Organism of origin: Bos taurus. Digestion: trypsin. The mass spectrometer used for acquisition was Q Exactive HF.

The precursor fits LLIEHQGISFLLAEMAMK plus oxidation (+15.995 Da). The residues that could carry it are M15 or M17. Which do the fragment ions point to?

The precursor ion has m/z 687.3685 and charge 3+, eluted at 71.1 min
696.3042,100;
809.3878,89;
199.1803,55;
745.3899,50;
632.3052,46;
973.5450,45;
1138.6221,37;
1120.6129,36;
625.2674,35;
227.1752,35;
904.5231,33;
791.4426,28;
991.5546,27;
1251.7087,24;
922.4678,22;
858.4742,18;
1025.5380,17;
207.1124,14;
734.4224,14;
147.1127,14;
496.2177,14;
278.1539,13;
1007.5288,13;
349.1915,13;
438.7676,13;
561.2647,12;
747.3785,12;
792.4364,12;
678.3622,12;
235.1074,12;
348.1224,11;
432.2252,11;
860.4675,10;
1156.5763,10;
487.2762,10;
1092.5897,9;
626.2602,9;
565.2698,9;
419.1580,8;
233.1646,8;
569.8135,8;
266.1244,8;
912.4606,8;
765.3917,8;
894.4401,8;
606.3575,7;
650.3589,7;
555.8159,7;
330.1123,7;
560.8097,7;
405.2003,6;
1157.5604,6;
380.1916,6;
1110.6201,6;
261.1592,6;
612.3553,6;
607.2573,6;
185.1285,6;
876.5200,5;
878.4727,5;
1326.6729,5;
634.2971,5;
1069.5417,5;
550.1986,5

On the basis of y2 at 278.1539 and y3 at 349.1915, the site that fits is M15, not M17. So it is M15: LLIEHQGISFLLAEM[+15.9949]AMK.

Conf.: 0.98
Ions assigned: y1 (147.1127), internal-LA (185.1285), a2 (199.1803), internal-SF-CO (207.1124), b2 (227.1752), internal-FL-CO (233.1646), internal-SF (235.1074), internal-FL (261.1592), internal-HQ (266.1244), y2 (278.1539), internal-AEM[+15.9949]-H2O (330.1123), internal-AEM[+15.9949] (348.1224), y3 (349.1915), internal-IEH (380.1916), y7 2+ (405.2003), internal-AEM[+15.9949]A (419.1580), y4-CH4SO (432.2252), b9-H2O 2+ (487.2762), y4 (496.2177), b10-H2O 2+ (560.8097), b10 2+ (569.8135), b5 (606.3575), y5-H2O (607.2573), y5 (625.2674), y6-CH4SO (632.3052), y6 (696.3042), b6 (734.4224), y7-CH4SO (745.3899), b7 (791.4426), y7 (809.3878), y8-CH4SO (858.4742), b8 (904.5231), y8 (922.4678), b9-H2O (973.5450), b9 (991.5546), y9 (1069.5417), b10-H2O (1120.6129), b10 (1138.6221), y10 (1156.5763), b11 (1251.7087), y12 (1326.6729)